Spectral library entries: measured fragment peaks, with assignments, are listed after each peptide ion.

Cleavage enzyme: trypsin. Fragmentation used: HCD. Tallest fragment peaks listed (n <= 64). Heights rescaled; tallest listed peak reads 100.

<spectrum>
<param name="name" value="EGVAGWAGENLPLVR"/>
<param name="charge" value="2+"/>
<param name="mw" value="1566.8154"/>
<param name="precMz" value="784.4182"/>
<ions>
  <pt mz="968.5528" intensity="100" label="y9+"/>
  <pt mz="897.5154" intensity="84" label="y8+"/>
  <pt mz="1211.6539" intensity="63" label="y11+"/>
  <pt mz="484.3244" intensity="34" label="y4+"/>
  <pt mz="1282.6913" intensity="31" label="y12+"/>
  <pt mz="1154.6327" intensity="30" label="y10+"/>
  <pt mz="159.0918" intensity="26" label="immonium W"/>
  <pt mz="187.0715" intensity="24" label="b2+"/>
  <pt mz="711.4515" intensity="18" label="y6+"/>
  <pt mz="175.1190" intensity="18" label="y1+"/>
  <pt mz="286.1399" intensity="16" label="b3+"/>
  <pt mz="396.1880" intensity="13" label="b5-H2O+"/>
  <pt mz="240.1344" intensity="12"/>
  <pt mz="173.1286" intensity="10"/>
  <pt mz="268.1295" intensity="10" label="b3-H2O+"/>
  <pt mz="572.2838" intensity="10" label="a6+"/>
  <pt mz="120.0809" intensity="10"/>
  <pt mz="467.2980" intensity="10" label="y4-NH3+"/>
  <pt mz="840.4940" intensity="10" label="y7+"/>
  <pt mz="110.0713" intensity="8"/>
  <pt mz="169.0610" intensity="8" label="b2-H2O+"/>
  <pt mz="315.1454" intensity="8" label="internal-AGW"/>
  <pt mz="244.1082" intensity="8" label="internal-GW"/>
  <pt mz="597.4090" intensity="7" label="y5+"/>
  <pt mz="339.1667" intensity="7" label="b4-H2O+"/>
  <pt mz="582.2667" intensity="6" label="b6-H2O+"/>
  <pt mz="129.1023" intensity="6"/>
  <pt mz="368.1930" intensity="6"/>
  <pt mz="671.3153" intensity="5" label="b7+"/>
  <pt mz="498.2342" intensity="5"/>
  <pt mz="130.0651" intensity="5"/>
  <pt mz="427.1982" intensity="5"/>
  <pt mz="136.0758" intensity="4"/>
  <pt mz="386.2066" intensity="4" label="a5+"/>
  <pt mz="102.0551" intensity="4" label="a1+"/>
  <pt mz="201.1236" intensity="4"/>
  <pt mz="554.2759" intensity="4"/>
  <pt mz="786.4110" intensity="4"/>
  <pt mz="653.3046" intensity="4" label="b7-H2O+"/>
  <pt mz="311.1718" intensity="4"/>
  <pt mz="258.1449" intensity="3" label="a3+"/>
  <pt mz="328.1303" intensity="3"/>
  <pt mz="216.1133" intensity="3" label="internal-GW-CO"/>
  <pt mz="414.1972" intensity="3" label="b5+"/>
  <pt mz="600.2773" intensity="3" label="b6+"/>
  <pt mz="258.1087" intensity="3" label="internal-AGE"/>
  <pt mz="274.1877" intensity="3" label="y2+"/>
  <pt mz="101.0710" intensity="3" label="internal-AG-CO"/>
  <pt mz="228.1348" intensity="3" label="internal-NL"/>
  <pt mz="501.2084" intensity="3"/>
  <pt mz="357.1771" intensity="3" label="b4+"/>
  <pt mz="187.0866" intensity="3"/>
  <pt mz="312.1550" intensity="2"/>
  <pt mz="183.1131" intensity="2"/>
  <pt mz="485.2360" intensity="2"/>
  <pt mz="880.4941" intensity="2" label="y8-NH3+"/>
  <pt mz="555.2563" intensity="2"/>
  <pt mz="129.0658" intensity="2" label="internal-AG"/>
  <pt mz="643.3204" intensity="2" label="a7+"/>
  <pt mz="132.0809" intensity="2"/>
  <pt mz="951.5319" intensity="2" label="y9-NH3+"/>
  <pt mz="159.0769" intensity="2" label="a2+"/>
  <pt mz="387.2713" intensity="2" label="y3+"/>
  <pt mz="211.1441" intensity="2" label="internal-LP"/>
</ions>
</spectrum>
Estimated confidence: very strong